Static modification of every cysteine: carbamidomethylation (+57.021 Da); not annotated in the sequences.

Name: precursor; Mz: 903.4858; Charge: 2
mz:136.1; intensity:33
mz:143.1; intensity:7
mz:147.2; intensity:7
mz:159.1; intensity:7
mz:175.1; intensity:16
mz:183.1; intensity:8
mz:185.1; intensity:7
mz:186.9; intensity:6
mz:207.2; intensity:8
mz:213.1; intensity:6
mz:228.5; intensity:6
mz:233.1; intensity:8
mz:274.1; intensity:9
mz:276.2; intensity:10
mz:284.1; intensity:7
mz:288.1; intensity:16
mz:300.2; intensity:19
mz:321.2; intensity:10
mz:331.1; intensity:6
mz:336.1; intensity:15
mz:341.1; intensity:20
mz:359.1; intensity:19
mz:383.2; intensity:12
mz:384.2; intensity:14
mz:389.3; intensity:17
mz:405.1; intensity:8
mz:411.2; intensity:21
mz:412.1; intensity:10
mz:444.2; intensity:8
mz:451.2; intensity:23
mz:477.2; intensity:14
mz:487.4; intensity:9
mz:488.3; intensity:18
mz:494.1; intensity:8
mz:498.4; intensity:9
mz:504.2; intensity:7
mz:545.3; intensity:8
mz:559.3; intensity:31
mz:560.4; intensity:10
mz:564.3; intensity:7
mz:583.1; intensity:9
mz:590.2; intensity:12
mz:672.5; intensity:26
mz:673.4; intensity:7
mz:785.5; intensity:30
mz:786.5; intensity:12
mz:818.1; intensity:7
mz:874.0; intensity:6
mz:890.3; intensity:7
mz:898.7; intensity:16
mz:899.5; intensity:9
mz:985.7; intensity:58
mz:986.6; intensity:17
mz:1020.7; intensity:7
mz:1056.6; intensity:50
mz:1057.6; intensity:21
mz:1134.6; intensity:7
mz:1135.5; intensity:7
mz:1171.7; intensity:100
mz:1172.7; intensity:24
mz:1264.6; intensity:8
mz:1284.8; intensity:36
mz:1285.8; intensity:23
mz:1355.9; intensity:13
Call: YGDDALDASLLLAVLTR
ID confidence: very strong
Modifications: none
Formula: C80H132N20O27
Precursor mass error: -0.0 ppm
From protein: Trehalase (MSMEG_4535, A0R0W9)
Location: 519-535
Taxon: Mycolicibacterium smegmatis
Neutral mass: 1804.957 Da
Ion assignments:
- y11, 1171.7
- y9, 985.7
- y10, 1056.6
- y12, 1284.8
- y5, 559.3
- y7, 785.5
- y6, 672.5
- y11 isotope, 1172.7
- b4, 451.2
- y12 isotope, 1285.8
- y10 isotope, 1057.6
- y4, 488.3
- y9 isotope, 986.6
- y3, 389.3
- y8, 898.7
- y1, 175.1
- b3, 336.1
- y13, 1355.9
- y7 isotope, 786.5
- y2, 276.2
- y5 isotope, 560.4
- y8 isotope, 899.5
- a5, 494.1
- b5-H2O, 504.2
- b11, 1134.6
- b9-H2O, 890.3
- y6 isotope, 673.4

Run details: Origin (species): Mycolicibacterium smegmatis. Recorded for this sample: material: whole cells; medium: Middlebrook 7H9; time: mid-exponential phase (OD600 0.8); genotype: nagA deletion mutant. The proteins had been digested by trypsin. Spectrometer: Orbitrap Fusion. The fragment scans are low resolution (about ±0.5 m/z).